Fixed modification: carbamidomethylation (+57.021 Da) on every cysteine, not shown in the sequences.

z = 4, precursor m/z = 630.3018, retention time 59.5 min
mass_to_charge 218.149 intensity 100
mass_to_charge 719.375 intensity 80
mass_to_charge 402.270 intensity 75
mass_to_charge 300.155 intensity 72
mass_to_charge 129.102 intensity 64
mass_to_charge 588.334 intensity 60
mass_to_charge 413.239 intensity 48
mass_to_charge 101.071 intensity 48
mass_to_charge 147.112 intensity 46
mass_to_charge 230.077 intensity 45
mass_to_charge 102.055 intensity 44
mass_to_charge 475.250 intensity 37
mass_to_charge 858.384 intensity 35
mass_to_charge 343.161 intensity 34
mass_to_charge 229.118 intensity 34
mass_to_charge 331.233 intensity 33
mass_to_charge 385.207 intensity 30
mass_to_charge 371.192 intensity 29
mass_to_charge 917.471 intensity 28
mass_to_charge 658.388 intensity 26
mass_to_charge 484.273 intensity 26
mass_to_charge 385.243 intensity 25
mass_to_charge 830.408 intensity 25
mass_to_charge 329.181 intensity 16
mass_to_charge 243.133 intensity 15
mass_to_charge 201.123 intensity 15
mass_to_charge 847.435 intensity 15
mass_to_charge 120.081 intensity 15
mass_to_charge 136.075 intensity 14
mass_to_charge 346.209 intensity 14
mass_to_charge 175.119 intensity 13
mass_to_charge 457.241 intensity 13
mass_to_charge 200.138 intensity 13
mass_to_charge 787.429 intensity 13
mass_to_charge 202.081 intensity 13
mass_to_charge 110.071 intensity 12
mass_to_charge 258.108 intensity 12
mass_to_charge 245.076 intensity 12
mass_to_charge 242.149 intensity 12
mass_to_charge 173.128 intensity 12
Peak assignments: 101.071 = immonium Q | 102.055 = immonium E | 129.102 = y1-H2O | 147.112 = y1 | 200.138 = y2-H2O | 201.123 = y2-NH3 | 218.149 = y2 | 329.181 = y3-NH3 | 346.209 = y3 | 371.192 = LEQ internal | 457.241 = y4-H2O | 475.250 = y4 | 588.334 = y5 | 719.375 = y6 | 830.408 = y7-NH3 | 847.435 = y7 | 858.384 = b7
ID: VKDQEEELDEQAGSIQMLEQAK
Conf.: fairly high, 90%
Modifications: none; Chemical formula: C104H172N28O42S; Error: -4.9 ppm; Share of listed intensity explained: 51%; Cleavages seen: 8 of 21; From protein: Unconventional myosin-XVIIIa (Myo18a, Q9JMH9); Order not fixed by the main ion series: V1-E7, L8-I15

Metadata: Species of origin: Mus musculus. Conditions of this sample: material: brain lysate; extract: RNA pulldown eluate (biotin elution). Digestion protease: trypsin. Data acquired on Q Exactive HF.